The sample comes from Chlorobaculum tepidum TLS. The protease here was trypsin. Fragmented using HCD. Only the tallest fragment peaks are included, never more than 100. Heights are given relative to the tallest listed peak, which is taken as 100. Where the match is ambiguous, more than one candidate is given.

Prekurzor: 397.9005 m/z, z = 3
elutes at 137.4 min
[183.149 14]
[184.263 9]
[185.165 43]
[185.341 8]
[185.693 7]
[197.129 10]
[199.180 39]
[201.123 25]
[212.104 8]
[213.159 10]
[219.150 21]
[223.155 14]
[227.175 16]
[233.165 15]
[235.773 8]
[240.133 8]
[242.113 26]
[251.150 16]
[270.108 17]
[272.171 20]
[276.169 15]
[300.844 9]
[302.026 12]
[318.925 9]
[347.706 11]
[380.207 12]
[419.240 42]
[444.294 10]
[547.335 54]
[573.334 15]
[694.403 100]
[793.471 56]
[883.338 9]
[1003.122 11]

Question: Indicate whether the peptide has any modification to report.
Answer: No, there is none to report.

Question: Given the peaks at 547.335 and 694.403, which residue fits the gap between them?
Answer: Here the gap is 147.068, a match for phenylalanine (F) with its residue mass of 147.068.

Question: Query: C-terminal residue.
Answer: It is arginine (R).

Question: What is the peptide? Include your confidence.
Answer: GDIIVFKFPR (0.99)

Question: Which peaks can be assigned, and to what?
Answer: 272.171 [y2]; 419.240 [y3]; 547.335 [y4]; 694.403 [y5]; 347.706 [y5(2+)]; 793.471 [y6]; 185.165 [IV-28 internal]; 199.180 [II-28 internal]; 213.159 [IV internal]; 227.175 [II internal]; 276.169 [FK internal]

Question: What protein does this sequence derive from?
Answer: Signal peptidase I (lepB, Q8KCH1), residues 86 to 95.

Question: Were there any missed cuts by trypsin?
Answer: 1, after K7.

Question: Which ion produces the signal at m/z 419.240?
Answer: The signal at m/z 419.240 is annotated y3: the last 3 residues (FPR), charge 1+.

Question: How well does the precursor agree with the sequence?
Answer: The calculated m/z equals 397.9010; accordingly, the error equals -1.3 ppm.